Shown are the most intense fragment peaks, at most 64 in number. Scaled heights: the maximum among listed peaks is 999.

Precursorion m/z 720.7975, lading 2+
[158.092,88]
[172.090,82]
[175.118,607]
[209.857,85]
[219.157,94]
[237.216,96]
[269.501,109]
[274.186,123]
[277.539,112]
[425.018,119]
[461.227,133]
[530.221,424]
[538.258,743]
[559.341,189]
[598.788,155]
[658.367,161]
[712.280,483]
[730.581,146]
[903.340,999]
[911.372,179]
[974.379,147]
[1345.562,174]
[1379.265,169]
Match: REEDEEDAYER [fair, 80%]
Peak assignments:
- 903.340: b7
- 538.258: y4
- 175.118: y1
- 712.280: parent-NH3 2+
- 530.221: b4
- 911.372: y7
- 974.379: b8
- 158.092: y1-NH3

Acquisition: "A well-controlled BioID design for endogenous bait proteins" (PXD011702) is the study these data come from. Organism: Homo sapiens. The study develops a BioID proximity-labelling design for endogenous p53 in which a T2A-BirA* module is knocked into the TP53 locus and a base editor converts T2A cleavage into a p53-BirA* fusion, giving isogenic control and bait populations. Endogenous-design samples are compared with forced overexpression of p53-BirA* and parental controls by label-free quantification after doxorubicin treatment, in biological triplicate. The proteins were cleaved with trypsin. These spectra were measured on Q Exactive. Charge deconvolution was applied to those fragments whose charge was readable.